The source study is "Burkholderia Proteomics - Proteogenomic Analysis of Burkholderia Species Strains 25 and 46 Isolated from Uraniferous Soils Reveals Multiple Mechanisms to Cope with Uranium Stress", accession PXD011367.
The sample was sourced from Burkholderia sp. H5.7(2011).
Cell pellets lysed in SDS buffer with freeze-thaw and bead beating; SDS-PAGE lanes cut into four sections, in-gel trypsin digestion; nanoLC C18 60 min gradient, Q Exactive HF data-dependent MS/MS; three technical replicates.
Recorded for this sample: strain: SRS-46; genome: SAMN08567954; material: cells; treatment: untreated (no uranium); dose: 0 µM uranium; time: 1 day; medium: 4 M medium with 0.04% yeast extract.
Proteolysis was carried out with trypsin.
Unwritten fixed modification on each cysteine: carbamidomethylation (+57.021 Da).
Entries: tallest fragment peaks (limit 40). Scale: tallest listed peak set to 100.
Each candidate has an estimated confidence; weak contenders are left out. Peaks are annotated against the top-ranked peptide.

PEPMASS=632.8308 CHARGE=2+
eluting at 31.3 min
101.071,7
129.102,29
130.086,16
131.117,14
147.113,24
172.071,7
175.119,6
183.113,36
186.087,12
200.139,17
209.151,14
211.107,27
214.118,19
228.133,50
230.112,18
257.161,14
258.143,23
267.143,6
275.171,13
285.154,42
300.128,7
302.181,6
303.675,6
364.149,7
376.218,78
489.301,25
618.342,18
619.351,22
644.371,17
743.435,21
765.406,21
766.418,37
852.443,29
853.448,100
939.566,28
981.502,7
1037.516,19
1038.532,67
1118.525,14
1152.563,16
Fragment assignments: 101.071 = imm Q, 129.102 = y1-18, 130.086 = y1-17, 147.113 = y1, 172.071 = int(NG), 186.087 = int(GQ), 200.139 = a2, 211.107 = b2-17, 228.133 = b2, 230.112 = int(TQ), 257.161 = a3, 258.143 = y2-17, 267.143 = b3-18, 275.171 = y2, 285.154 = b3, 300.128 = int(NGQ), 364.149 = int(SFE), 376.218 = y3, 489.301 = y4, 618.342 = y5, 765.406 = y6, 852.443 = y7, 1037.516 = y9
Match: LNGQSFEITQK 99%
Formula: C55H89N15O19
Calculated mass: 1263.6459 Da
Bonds covered: 9 of 10
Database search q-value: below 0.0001
Observed mass: 1263.647 Da
Residues whose order the peaks leave open: L1-N2